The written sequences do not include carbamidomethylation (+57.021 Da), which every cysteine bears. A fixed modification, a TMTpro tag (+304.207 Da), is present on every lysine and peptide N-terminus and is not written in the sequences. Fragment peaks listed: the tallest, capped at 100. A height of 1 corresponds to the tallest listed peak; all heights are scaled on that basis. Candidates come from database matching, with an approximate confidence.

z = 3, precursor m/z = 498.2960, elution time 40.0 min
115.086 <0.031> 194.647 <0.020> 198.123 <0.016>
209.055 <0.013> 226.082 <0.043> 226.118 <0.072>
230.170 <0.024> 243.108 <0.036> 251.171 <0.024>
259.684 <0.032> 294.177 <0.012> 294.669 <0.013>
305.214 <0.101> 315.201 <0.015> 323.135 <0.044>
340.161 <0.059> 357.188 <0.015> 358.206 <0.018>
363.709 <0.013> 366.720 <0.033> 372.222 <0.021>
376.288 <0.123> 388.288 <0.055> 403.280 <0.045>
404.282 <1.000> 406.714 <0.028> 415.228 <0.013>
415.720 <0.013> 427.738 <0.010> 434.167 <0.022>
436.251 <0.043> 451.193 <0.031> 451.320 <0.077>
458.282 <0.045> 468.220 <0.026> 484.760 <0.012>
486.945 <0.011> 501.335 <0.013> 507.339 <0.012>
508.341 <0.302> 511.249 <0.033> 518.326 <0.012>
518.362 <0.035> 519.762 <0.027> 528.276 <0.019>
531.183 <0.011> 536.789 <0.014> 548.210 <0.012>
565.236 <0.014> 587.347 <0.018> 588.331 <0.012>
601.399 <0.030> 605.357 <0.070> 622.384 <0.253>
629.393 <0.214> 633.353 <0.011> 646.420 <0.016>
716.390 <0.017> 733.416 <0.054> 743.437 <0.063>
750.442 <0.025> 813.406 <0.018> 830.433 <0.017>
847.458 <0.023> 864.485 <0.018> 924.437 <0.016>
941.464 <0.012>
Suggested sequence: VPQNQNGK
Confidence: 99%
PTMs: only the fixed ones
Chemical formula: C52[13C]14H111N15[15N]4O19
Calculated monoisotopic mass: 1491.8655 Da
Explained intensity: 72%
From protein: Nucleolin (NCL, P19338)
Protein's organism: Homo sapiens
Precursor neutral mass: 1491.866 Da
Order not shown by the fragments: none
Peak assignments: 198.123 is internal PQ-CO; 226.118 is internal PQ; 243.108 is internal QN; 305.214 is intact tag; 340.161 is internal PQN; 376.288 is a1; 404.282 is b1; 451.320 is y1; 468.220 is internal PQNQ; 501.335 is b2; 508.341 is y2; 536.789 is y7-NH3²⁺; 601.399 is a3; 605.357 is y3-NH3; 622.384 is y3; 629.393 is b3; 733.416 is y4-NH3; 743.437 is b4; 750.442 is y4; 847.458 is y5-NH3; 864.485 is y5

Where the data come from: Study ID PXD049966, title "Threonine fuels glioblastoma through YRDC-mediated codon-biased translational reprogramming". The material is from Homo sapiens. Conditions of this sample: strain: GSC456; material: glioblastoma stem cells; health: glioblastoma; fraction: 04. The proteins were cleaved with trypsin. Fragmentation: HCD; instrument: Orbitrap Fusion Lumos.